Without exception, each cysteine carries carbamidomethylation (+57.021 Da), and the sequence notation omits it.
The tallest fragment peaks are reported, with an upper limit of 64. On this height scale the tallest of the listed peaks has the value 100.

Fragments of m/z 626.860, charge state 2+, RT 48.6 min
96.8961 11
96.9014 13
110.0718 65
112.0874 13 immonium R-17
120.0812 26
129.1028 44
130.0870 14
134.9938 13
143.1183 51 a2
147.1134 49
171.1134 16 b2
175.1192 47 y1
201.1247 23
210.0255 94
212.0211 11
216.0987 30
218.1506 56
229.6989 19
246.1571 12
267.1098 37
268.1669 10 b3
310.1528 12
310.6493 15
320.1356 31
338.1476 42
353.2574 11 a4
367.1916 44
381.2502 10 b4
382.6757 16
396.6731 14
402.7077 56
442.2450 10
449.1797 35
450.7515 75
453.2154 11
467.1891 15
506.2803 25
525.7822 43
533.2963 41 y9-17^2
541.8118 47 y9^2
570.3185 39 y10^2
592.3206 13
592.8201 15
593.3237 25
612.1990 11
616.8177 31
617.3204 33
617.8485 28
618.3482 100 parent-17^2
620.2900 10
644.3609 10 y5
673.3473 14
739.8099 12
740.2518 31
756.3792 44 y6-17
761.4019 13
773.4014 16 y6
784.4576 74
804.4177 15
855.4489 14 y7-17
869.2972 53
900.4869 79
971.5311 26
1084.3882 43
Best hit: LGPLVEQGRQR (prob. 99%)
Modifications: none
Monoisotopic mass: 1251.7048 Da
Bond coverage: 7 of 10
Source protein: Apolipoprotein E (Apoe, P08226)
Residues: 191-201
Precursor neutral mass: 1251.705 Da
Order not fixed by the main ion series: Q7-Q10

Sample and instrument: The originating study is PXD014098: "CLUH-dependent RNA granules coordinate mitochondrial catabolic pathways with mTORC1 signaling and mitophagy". organism=Mus musculus. The study asks how the mRNA-binding protein CLUH organises mitochondrial metabolism in liver cells in response to nutrients. Label-free proteomics compared primary hepatocytes from liver-specific Cluh knockout mice and wild-type littermates, under basal glucose-rich medium and after 2 h of HBSS starvation. Sample details: material: primary hepatocytes; genotype: liver-specific Cluh knockout. The proteins underwent trypsin digestion. Fragmentation by HCD; spectra measured on Q Exactive.